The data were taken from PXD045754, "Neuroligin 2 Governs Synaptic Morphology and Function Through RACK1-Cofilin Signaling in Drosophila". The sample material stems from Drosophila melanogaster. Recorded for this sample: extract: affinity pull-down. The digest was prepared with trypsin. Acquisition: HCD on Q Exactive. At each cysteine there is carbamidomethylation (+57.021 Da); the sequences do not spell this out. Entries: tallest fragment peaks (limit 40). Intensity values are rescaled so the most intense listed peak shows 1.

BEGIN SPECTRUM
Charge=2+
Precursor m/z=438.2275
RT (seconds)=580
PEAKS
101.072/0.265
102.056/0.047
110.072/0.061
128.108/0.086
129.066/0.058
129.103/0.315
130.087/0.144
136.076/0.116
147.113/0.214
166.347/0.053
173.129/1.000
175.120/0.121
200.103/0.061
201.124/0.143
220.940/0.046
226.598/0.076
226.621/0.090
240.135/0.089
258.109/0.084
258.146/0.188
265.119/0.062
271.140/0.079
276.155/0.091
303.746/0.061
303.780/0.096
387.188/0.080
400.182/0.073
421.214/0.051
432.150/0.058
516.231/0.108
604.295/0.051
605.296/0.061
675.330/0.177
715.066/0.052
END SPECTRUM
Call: TVAAQEEK
Match probability: 55%
Other candidates: SLAAQEEK (40%)
The evidence is split between these peptides.
Measured neutral mass: 874.440 Da
Fragment ions (best match): 173.13 a2, 129.10 y1-H2O, 101.07 immonium Q, 147.11 y1, 258.15 y2-H2O, 675.33 y6, 130.09 y1-NH3, 201.12 b2, 516.23 y4-NH3, 276.16 y2, 258.11 int(QE), 387.19 y3-H2O, 271.14 int(AAQ), 400.18 int(AAQE), 200.10 int(AQ), 604.30 y5, 102.06 immonium E